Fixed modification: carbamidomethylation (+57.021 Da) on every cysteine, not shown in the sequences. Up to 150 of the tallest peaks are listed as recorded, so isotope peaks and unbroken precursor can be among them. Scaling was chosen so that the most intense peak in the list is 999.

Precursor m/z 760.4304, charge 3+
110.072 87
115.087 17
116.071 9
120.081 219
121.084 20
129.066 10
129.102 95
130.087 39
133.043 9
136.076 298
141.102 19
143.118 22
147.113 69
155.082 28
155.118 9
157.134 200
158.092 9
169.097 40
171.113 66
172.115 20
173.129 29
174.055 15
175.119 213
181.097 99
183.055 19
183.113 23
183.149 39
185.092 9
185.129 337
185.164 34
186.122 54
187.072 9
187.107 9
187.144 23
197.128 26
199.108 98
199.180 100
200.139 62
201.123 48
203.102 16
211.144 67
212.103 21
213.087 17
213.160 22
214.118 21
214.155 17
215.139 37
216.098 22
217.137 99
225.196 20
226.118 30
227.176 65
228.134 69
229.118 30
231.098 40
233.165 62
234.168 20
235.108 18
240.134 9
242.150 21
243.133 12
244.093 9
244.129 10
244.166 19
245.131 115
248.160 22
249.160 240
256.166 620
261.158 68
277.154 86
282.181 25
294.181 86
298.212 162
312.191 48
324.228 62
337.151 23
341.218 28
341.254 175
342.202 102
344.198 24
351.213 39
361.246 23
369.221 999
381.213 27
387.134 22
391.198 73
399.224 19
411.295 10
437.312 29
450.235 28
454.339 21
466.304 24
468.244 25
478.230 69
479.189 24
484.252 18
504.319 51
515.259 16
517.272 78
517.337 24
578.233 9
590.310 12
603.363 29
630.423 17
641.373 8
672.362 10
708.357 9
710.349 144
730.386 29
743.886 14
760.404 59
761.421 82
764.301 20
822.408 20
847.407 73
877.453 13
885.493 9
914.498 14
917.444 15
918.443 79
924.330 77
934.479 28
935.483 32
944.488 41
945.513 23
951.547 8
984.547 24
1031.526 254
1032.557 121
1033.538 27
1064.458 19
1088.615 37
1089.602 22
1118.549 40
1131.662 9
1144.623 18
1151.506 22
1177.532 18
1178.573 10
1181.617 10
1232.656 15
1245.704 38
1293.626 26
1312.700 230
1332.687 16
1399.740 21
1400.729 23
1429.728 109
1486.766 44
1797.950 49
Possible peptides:
1. ALAILPTLSSPALLAHPEDPPR	99%
Molecular formula: C104H171N27O30
Error: +0.4 ppm
Intensity explained: 53%
Bond coverage: 13 of 21
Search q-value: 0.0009
Cleavage: one end was not made by the enzyme
Order not fixed by the main ion series: A1-L2, P6-L8, P11-L13, P17-E18
What each peak is: y3 (369.221), b3 (256.166), b2 (185.129), y9 (1031.526), y12 (1312.700), y1 (175.119), a2 (157.134), int LAI (298.212), y6 (710.349), int IL-CO (199.180), int PT-H2O (181.097), int PT (199.108), immonium H (110.072), int LPT-H2O (294.181), y8 (918.443), y7 (847.407), int LP (211.144), int PT-CO (171.113), int IL (227.176), int ILP (324.228), y17 (1797.950), int LS (201.123), int LPT (312.191), y14 (1486.766), int PA (169.097), y3-H2O (351.213), int LP-CO (183.149), int TL (215.139), int LS-CO (173.129), int PALLAH (603.363), int TL-H2O (197.128), int PAL (282.181), int HPED (479.189), int PALLA (466.304), int LS-H2O (183.113), int TL-CO (187.144), y13 (1399.740), int PT-CO isotope (172.115), int PTLS (399.224), int PA-CO (141.102), y4 (484.252), int DP (213.087), y14++ (743.886), int LAIL (411.295), y1-NH3 (158.092), int SP (185.092)

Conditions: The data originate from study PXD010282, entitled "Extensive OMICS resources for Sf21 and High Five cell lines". The study's record names Spodoptera frugiperda and Trichoplusia ni. Recorded for this sample: strain: Sf21; material: cells; extract: tryptic peptides, high pH reversed-phase prefractionated; method: MaxQuant Andromeda peak list, HCD FTMS. Peptides were generated by digestion with trypsin. Where isotope peaks gave a fragment's charge, it was converted to its singly charged m/z.